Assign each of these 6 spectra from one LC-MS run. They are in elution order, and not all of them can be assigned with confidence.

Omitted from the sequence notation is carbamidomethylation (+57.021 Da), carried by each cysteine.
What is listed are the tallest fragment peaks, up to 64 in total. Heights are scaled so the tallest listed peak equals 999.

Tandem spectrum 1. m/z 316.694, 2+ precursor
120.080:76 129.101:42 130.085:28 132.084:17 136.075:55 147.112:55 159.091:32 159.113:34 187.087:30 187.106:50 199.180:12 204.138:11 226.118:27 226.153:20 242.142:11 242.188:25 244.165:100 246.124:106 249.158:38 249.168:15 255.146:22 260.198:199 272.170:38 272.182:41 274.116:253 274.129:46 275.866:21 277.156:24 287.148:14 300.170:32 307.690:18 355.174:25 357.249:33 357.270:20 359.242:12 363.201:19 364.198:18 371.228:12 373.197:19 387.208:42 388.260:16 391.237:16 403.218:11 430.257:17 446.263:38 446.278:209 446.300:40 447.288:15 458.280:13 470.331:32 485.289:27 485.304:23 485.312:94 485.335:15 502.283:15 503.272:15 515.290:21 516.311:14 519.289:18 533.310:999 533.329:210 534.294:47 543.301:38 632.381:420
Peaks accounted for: no ion series assigned
First choice: unidentified

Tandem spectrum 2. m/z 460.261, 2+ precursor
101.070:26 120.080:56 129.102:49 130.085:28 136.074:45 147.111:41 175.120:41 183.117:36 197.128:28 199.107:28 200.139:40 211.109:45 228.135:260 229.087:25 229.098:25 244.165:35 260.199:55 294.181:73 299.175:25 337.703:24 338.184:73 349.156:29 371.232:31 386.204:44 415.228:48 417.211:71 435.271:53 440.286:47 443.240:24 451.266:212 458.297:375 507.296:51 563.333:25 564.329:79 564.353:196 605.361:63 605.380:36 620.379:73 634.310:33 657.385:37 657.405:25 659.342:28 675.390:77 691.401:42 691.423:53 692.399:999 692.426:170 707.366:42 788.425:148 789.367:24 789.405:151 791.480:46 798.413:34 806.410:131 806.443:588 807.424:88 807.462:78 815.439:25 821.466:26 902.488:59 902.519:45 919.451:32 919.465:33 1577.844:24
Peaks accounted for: 147.111 y1, 260.199 y2, 458.297 y4, 605.361 y5, 692.399 y6, 806.443 y7, 228.135 b2, 129.102 y1-H2O, 130.085 y1-NH3, 440.286 y4-H2O, 294.181 y5-H2O(2+), 337.703 y6-H2O(2+), 338.184 y6-NH3(2+), 788.425 y7-H2O, 789.405 y7-NH3, 211.109 b2-NH3, 200.139 a2, 451.266 parent-H2O(2+), 199.107 int. PT, 120.080 immonium F
First choice: INSFPTIK
Confidence: 90%
Also possible: none
Chemical formula: C43H70N10O12
Theoretical neutral mass: 918.5175 Da
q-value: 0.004
Taxon: Strongyloides stercoralis
Order taken from the database: P5-T6

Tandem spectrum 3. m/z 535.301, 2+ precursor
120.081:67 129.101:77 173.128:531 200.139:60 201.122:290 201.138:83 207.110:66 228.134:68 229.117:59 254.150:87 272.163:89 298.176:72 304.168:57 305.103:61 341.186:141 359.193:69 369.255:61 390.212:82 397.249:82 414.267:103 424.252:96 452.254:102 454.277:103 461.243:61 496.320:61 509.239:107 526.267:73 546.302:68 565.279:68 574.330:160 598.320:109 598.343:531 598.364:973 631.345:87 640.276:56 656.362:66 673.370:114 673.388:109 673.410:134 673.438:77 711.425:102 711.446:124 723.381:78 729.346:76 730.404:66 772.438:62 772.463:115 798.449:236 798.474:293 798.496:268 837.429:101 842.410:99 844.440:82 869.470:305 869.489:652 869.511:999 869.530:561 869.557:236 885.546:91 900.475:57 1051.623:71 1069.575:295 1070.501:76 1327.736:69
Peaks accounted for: no ion series assigned
First choice: unknown

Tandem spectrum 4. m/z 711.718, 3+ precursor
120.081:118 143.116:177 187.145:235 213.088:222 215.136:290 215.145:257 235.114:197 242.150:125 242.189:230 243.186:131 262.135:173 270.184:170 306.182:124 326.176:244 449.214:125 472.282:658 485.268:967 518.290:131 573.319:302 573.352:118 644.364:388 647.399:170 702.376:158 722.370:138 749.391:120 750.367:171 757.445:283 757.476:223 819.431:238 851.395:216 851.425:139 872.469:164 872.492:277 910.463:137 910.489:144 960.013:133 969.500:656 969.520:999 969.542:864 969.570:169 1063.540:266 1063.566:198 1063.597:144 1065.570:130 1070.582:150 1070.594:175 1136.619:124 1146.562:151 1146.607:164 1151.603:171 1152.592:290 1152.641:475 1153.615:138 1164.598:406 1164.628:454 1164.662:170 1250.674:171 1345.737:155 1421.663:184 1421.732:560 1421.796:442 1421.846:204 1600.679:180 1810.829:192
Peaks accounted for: no ion series assigned
First choice: unknown

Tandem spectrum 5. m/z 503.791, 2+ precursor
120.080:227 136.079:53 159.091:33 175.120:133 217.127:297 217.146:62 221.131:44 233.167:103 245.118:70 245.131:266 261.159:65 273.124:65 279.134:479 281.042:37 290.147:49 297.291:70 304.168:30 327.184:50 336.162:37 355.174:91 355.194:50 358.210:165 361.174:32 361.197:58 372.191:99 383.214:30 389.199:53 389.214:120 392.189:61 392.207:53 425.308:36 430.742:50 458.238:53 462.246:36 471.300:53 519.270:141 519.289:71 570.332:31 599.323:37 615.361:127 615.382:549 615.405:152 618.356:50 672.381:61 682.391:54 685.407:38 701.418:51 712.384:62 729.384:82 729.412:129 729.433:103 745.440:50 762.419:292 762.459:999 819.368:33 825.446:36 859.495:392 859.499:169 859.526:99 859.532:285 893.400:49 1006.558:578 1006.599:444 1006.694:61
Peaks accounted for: 358.210 y3, 471.300 y4, 618.356 y5, 859.499 y7, 261.159 b2, 389.214 b3, 729.384 y6-NH3, 372.191 b3-NH3, 519.270 b4-NH3, 233.167 a2, 120.080 immonium F
First choice: FLQFINPK
Confidence: 70%
Also possible: none

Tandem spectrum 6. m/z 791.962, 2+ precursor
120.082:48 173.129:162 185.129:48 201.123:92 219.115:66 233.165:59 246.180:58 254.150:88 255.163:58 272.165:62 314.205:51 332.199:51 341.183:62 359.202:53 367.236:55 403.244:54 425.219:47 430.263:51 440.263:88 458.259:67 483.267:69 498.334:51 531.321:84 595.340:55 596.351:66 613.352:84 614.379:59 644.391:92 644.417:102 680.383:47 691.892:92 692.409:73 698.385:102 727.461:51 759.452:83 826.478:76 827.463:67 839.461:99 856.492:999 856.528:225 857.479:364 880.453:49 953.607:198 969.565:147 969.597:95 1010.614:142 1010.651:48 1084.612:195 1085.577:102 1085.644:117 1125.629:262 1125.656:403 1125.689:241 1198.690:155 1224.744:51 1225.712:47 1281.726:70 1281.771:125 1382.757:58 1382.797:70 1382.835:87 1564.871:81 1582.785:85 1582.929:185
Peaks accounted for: no ion series assigned
First choice: unidentified

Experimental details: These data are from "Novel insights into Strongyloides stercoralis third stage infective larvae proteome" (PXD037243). The material is from Strongyloides stercoralis. The sample was digested using trypsin. The instrument used was TripleTOF 5600.